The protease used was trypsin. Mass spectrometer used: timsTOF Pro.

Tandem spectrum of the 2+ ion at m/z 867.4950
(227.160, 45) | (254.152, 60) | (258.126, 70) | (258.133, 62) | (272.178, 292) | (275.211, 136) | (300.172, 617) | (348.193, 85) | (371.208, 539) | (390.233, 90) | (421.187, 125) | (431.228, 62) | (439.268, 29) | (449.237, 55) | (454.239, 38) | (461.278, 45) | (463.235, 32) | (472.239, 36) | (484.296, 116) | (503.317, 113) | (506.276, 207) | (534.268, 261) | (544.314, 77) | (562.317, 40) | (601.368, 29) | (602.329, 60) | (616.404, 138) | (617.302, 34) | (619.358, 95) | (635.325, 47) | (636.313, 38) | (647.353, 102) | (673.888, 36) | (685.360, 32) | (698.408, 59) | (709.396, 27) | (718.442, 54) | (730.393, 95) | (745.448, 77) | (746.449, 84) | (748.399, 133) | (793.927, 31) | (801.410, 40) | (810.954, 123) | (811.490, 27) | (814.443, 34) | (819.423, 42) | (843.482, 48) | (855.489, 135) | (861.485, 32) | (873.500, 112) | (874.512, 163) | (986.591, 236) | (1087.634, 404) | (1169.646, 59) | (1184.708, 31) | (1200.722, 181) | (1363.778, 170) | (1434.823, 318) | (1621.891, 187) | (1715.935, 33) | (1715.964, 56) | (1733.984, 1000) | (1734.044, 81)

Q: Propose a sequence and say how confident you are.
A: LWAYLTIQELLSKR
Match probability: 0.99

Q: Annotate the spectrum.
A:
616.404 y5
745.448 y6
873.500 y7
986.591 y8
1087.634 y9
544.314 y9(2+)
1200.722 y10
1363.778 y11
1434.823 y12
810.954 y13(2+)
300.172 b2
371.208 b3
534.268 b4
647.353 b5
748.399 b6
861.485 b7
855.489 y7-18
673.888 y11-17(2+)
709.396 y12-17(2+)
730.393 b6-18
843.482 b7-18
272.178 a2
506.276 a4
619.358 a5
1733.984 parent
421.187 internal WAY
449.237 internal AYLT
472.239 internal TIQE

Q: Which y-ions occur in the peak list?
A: y5, y6, y7, y8, y9, y10, y11, y12 and y13.

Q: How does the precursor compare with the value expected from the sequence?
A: Calculation gives m/z 867.5011, hence an error of -7.0 ppm.

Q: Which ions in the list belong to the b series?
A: b2, b3, b4, b5, b6 and b7.

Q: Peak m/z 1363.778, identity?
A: m/z 1363.778 is due to y11, that is, the last 11 residues (YLTIQELLSKR), charge 1+.